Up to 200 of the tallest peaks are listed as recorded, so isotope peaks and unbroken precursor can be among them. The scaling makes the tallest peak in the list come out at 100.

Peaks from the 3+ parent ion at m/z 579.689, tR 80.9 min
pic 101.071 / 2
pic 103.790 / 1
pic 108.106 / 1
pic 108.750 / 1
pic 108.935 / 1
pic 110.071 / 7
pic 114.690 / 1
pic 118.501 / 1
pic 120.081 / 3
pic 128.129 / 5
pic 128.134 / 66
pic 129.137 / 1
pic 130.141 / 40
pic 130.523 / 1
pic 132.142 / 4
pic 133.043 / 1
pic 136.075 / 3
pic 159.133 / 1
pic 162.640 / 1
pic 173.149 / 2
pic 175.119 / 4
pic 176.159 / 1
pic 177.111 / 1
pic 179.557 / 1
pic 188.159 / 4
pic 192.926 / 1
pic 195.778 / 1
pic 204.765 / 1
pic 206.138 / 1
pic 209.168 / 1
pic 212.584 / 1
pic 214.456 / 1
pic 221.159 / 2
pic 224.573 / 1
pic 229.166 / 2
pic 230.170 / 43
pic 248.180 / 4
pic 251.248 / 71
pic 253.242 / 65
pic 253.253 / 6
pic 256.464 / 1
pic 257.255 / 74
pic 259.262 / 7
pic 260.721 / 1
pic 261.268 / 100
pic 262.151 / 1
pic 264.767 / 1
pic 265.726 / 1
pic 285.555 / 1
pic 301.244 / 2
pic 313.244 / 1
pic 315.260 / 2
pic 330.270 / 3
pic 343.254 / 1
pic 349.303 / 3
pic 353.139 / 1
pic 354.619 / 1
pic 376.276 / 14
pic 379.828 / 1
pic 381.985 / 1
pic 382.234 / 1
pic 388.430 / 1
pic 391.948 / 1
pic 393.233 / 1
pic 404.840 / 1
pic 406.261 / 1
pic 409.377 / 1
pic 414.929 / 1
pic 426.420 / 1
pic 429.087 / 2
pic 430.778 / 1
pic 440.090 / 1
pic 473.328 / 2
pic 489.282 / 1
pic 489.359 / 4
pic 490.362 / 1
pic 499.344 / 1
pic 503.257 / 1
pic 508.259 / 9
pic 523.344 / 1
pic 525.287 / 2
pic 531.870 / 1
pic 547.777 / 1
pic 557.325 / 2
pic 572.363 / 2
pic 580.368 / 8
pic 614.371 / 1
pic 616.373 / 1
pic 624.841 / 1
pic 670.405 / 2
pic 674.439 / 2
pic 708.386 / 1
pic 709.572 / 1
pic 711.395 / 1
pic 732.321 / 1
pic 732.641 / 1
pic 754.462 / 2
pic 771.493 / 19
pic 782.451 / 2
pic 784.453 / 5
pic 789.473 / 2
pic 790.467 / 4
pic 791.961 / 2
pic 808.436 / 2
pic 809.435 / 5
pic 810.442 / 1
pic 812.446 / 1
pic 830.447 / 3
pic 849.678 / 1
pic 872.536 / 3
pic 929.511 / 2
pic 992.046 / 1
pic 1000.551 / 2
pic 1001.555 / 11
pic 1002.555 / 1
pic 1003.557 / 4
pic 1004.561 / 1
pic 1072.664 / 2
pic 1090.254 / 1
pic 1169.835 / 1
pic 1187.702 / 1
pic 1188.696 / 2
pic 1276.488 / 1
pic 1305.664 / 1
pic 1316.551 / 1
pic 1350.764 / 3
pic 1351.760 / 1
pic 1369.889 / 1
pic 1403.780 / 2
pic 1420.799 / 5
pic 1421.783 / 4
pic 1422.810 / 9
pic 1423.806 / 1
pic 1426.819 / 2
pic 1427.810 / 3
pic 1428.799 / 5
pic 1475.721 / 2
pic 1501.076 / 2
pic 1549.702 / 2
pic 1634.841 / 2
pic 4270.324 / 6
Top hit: (tmt)-YDK(tmt)TPGQLK(tmt)
P(correct): 0.90
Chemical formula: C71[13C]12H136N15[15N]3O21
Bonds covered: 7 of 8
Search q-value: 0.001
Observed mass: 1736.045 Da
Residues the ladder does not order: G6-Q7
Peak identities: y1 +K(tmt) 376.276, y2 +L 489.359, y4 +GQ 674.439, y5 +P 771.493, y6 +T 872.536, b1 +(tmt)-Y 393.233, b2 +D 508.259, y5-NH3 754.462, Imm-Q 101.071, Imm-Y 136.075, tag ion 230.170, tag reporter 128.129, tag reporter 128.134, tag reporter 129.137, tag reporter 130.141, y2 isotope 490.362

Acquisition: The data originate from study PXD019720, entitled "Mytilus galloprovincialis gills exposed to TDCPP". Sample origin: Mytilus galloprovincialis. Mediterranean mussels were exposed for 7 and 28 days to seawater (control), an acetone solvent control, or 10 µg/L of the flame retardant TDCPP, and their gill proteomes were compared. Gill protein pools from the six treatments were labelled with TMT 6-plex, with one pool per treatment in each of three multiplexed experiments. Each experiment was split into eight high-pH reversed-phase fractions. Conditions of this sample: run type: fraction series; material: gills; mixed conditions: control, solvent control (acetone) and TDCPP 10 µg/L at 7 and 28 days; extract: high pH reversed-phase peptide fraction; fraction: fraction 6. Digested with trypsin. Instrument of acquisition: LTQ Orbitrap Elite.